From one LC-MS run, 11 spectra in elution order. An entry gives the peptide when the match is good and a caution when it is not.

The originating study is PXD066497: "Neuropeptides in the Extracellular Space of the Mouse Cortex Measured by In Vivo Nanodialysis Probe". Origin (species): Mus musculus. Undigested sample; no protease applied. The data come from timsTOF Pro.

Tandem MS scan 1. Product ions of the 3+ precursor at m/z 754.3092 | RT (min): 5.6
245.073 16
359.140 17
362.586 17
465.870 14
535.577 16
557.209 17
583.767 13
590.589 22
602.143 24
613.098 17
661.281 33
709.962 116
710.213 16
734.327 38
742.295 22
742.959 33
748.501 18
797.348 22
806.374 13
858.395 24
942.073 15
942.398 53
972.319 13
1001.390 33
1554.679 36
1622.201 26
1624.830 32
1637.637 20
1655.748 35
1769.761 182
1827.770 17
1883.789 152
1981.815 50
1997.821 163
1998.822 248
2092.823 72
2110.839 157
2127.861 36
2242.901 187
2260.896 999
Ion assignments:
parent	2260.896
b18	1998.822
b16	1769.761
b19-NH3	2110.839
b17	1883.789
b17^2+	942.398
b18-NH3	1981.815
b13^2+	734.327
b14	1554.679
b19	2127.861
b15	1655.748
b12-NH3^2+	661.281
b8	858.395
y2-H2O	245.073
Putative peptide: TGDNRAKDSHQQESTNNDED
Match confidence: very likely, 90%
Modified residues: none; Mass error: -7.4 ppm

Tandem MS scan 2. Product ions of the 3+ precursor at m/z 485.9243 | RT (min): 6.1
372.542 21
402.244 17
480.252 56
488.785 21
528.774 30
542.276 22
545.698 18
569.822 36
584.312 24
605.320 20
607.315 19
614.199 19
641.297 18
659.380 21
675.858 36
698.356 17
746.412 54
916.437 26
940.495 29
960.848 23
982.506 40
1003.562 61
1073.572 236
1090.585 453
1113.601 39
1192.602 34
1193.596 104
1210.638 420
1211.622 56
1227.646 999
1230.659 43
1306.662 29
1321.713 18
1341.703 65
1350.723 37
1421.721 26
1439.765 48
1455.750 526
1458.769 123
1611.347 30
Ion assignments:
y10	1227.646
parent	1455.750
y9	1090.585
b10	1210.638
y9-NH3	1073.572
b10-NH3	1193.596
y8	1003.562
parent-NH3^3+	480.252
y6	746.412
b10-H2O	1192.602
b11-NH3	1306.662
y5	659.380
y10-H2O^2+	605.320
y3	402.244
Putative peptide: DIHSTRSKERLN
Match confidence: near certain, 99%
Modified residues: none; Mass error: -5.4 ppm

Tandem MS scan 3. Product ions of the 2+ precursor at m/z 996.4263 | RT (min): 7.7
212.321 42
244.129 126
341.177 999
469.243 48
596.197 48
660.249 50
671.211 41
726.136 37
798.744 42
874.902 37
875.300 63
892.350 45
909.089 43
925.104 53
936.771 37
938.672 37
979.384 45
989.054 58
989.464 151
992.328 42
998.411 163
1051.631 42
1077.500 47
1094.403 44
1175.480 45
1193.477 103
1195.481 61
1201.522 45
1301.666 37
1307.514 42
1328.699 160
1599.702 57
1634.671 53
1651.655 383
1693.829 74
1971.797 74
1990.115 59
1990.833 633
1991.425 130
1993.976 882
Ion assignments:
y3	341.177
b15	1651.655
y2	244.129
b11	1193.477
y4	469.243
b8	892.350
b11-H2O	1175.480
y11	1201.522
b9	979.384
b10	1094.403
b12	1307.514
Putative peptide: DDDTESKTSDVNDTQPPQ
Match confidence: very likely, 90%
Modified residues: none; Mass error: +7.1 ppm

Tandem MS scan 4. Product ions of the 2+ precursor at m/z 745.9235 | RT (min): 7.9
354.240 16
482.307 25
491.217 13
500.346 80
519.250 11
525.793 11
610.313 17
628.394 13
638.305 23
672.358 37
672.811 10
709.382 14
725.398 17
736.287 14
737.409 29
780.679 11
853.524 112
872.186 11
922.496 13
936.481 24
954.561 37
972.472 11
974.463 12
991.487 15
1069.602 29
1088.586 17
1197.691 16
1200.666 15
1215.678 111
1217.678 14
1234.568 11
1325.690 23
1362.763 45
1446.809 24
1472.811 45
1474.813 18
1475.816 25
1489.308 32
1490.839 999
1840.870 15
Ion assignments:
y7	853.524
y10	1215.678
y4	500.346
y8	954.561
parent-NH3^2+	737.409
y10-H2O	1197.691
b8	991.487
y5	628.394
b8-NH3	974.463
y9-H2O^2+	525.793
Putative peptide: FKFNTPQQPKKK
Match confidence: very likely, 90%
Modified residues: none; Mass error: -5.4 ppm

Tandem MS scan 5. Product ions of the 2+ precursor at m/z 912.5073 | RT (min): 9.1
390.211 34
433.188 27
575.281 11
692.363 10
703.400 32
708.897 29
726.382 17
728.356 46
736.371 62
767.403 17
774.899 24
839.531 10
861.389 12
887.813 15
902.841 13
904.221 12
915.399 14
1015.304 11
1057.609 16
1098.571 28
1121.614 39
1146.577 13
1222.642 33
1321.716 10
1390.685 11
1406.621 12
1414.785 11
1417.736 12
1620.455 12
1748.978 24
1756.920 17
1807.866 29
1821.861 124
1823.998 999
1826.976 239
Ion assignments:
parent	1823.998
y11	1121.614
b3	390.211
y12	1222.642
b6	703.400
y14-H2O^2+	708.897
b16	1748.978
y8	767.403
b9	1057.609
y13	1321.716
Putative peptide: FKNIVTPRTPPPSQGKG
Match confidence: very likely, 90%
Modified residues: none; Mass error: -2.9 ppm

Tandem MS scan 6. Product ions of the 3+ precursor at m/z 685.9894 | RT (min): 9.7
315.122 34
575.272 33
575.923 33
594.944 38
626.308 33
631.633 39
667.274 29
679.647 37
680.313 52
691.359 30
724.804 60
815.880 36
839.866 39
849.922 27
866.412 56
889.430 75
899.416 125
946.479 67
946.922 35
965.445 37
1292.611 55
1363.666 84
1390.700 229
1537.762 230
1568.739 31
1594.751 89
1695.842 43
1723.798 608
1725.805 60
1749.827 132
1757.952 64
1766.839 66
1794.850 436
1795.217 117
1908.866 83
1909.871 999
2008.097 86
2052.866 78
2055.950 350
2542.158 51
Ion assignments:
b16	1909.871
b14	1723.798
b15	1794.850
parent	2055.950
b12	1537.762
b11	1390.700
b13	1594.751
y16	1908.866
b15-NH3^2+	889.430
a15	1766.839
parent-NH3^3+	680.313
b16-NH3^2+	946.922
y3-H2O	315.122
Putative peptide: FENMKRKQNDVFGEADQ
Match confidence: very likely, 90%
Modified residues: none; Mass error: -0.8 ppm

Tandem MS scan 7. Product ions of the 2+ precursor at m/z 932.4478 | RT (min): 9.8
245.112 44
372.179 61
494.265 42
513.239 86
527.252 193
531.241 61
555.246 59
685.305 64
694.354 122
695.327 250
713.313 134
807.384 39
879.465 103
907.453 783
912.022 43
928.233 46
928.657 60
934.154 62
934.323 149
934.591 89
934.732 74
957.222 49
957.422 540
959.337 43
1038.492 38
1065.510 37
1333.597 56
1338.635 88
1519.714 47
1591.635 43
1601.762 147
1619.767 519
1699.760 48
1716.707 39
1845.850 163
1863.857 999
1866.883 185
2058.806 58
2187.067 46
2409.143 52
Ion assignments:
b9	907.453
y10	957.422
b17	1619.767
b5	527.252
b17-H2O	1601.762
a9	879.465
y5	531.241
int(PGGSQQ)	555.246
y2	245.112
y11-H2O	1038.492
Putative peptide: DRPASPPSVPGGSQQGTPE
Match confidence: toss-up, 60%
Alternatives: something else [toss-up, 40%]

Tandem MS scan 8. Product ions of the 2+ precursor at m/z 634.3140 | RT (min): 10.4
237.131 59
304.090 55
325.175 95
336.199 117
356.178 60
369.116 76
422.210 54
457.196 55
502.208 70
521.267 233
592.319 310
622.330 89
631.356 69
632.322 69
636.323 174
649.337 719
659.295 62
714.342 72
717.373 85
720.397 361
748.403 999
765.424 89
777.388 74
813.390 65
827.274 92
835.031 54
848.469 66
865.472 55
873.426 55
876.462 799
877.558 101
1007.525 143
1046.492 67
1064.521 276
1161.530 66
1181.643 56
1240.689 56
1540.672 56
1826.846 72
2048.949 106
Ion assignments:
b8	748.403
b9	876.462
b7	649.337
b6	592.319
b11	1064.521
b10	1007.525
b3	336.199
b7^2+	325.175
b7-NH3	632.322
b11-H2O	1046.492
b12-NH3	1161.530
a9	848.469
b2	237.131
int(HVGQ)	422.210
Putative peptide: VHVGQAGVQMGNA
Match confidence: near certain, 99%
Modified residues: none; Mass error: -0.4 ppm

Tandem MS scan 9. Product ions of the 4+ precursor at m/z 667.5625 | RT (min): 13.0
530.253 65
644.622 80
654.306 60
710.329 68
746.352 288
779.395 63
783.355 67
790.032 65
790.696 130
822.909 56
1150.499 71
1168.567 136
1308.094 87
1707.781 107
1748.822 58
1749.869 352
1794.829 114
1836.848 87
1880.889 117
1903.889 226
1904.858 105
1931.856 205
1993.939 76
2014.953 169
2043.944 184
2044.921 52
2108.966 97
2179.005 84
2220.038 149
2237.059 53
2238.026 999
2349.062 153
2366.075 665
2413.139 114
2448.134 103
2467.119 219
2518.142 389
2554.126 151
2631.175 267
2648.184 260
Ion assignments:
y21	2366.075
y15	1749.869
y20^3+	746.352
y22	2467.119
y21-NH3	2349.062
y23	2554.126
y20-NH3	2220.038
y10	1168.567
y16	1880.889
y18	2108.966
y5	530.253
y20	2237.059
Putative peptide: (ac)-ASTEGANNMPKQVEVRMHDSHLSS
Match confidence: very likely, 90%
Modified residues: acetylation on the N-terminus; Mass error: +1.2 ppm

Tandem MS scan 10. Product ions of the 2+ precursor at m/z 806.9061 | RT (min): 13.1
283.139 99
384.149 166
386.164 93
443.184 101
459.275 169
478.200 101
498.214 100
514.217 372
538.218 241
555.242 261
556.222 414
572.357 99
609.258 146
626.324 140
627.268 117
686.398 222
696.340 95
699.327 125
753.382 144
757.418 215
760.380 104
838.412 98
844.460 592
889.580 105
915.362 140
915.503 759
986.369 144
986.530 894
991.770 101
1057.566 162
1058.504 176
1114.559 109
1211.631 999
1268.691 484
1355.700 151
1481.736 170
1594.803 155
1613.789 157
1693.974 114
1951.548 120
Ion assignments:
y13	1211.631
y10	986.530
y9	915.503
y8	844.460
y14	1268.691
b7-H2O	538.218
y6	686.398
y7	757.418
y17-H2O	1481.736
y4	459.275
b5-H2O	384.149
y11	1057.566
y15	1355.700
b8-H2O	609.258
y14-NH3^2+	626.324
b8	627.268
int(GPGA)	283.139
y5	572.357
Putative peptide: (ac)-ASGSGPGAAASANLNAVR
Match confidence: near certain, 99%
Modified residues: acetylation on the N-terminus; Mass error: +0.7 ppm

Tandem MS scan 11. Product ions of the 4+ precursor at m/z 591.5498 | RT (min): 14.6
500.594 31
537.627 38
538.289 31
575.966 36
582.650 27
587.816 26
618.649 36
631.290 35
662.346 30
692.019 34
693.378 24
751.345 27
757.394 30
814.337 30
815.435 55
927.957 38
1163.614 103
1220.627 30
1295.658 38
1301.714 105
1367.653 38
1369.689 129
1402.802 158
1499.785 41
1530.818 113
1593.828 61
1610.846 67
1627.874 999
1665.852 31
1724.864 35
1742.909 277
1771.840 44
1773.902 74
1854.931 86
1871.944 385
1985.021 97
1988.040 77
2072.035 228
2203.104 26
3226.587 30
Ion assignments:
y13	1627.874
y15	1871.944
y14	1742.909
y12	1530.818
y10	1301.714
y16	1985.021
y13-NH3	1610.846
y15-NH3^2+	927.957
y12-NH3^2+	757.394
y16^3+	662.346
Putative peptide: SGFSLEDPQTHANRIYRMIK
Match confidence: very likely, 90%
Modified residues: none; Mass error: -6.4 ppm